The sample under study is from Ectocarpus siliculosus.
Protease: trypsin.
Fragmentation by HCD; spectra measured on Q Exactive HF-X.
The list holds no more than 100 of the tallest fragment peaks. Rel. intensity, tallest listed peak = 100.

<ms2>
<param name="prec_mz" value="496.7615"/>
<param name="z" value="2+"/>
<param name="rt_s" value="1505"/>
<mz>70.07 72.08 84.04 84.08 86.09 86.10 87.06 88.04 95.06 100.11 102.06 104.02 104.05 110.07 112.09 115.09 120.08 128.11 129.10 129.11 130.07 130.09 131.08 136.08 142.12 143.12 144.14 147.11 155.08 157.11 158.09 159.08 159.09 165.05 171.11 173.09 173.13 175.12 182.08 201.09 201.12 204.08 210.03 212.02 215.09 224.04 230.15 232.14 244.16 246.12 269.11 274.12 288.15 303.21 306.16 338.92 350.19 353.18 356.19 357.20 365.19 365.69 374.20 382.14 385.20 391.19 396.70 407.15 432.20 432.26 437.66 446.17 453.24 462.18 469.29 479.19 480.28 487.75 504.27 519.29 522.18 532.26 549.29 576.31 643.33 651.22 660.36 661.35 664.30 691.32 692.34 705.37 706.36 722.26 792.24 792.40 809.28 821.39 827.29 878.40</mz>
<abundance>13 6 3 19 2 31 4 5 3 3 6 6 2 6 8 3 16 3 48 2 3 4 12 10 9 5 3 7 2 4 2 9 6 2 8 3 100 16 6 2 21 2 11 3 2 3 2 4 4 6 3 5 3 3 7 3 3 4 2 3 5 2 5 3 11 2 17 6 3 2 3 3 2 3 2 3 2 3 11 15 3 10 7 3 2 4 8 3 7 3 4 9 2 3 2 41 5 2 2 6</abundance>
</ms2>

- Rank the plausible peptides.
  SISWSERK, 0.99

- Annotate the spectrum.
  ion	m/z
y1	147.11
y2	303.21
y3	432.26
y4	519.29
y5	705.37
y6	792.40
y6 2+	396.70
y7 2+	453.24
b2	201.12
b3	288.15
y1-H2O	129.10
y1-NH3	130.09
a2	173.13
prec-H2O 2+	487.75
E-H2O immonium	84.04
K-NH3 immonium	84.08
L/I immonium	86.10
E immonium	102.06
R-NH3 immonium	112.09
R immonium	129.11
W immonium	159.09

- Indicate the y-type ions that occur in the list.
  y1, y2, y3, y4, y5, y6 and y7.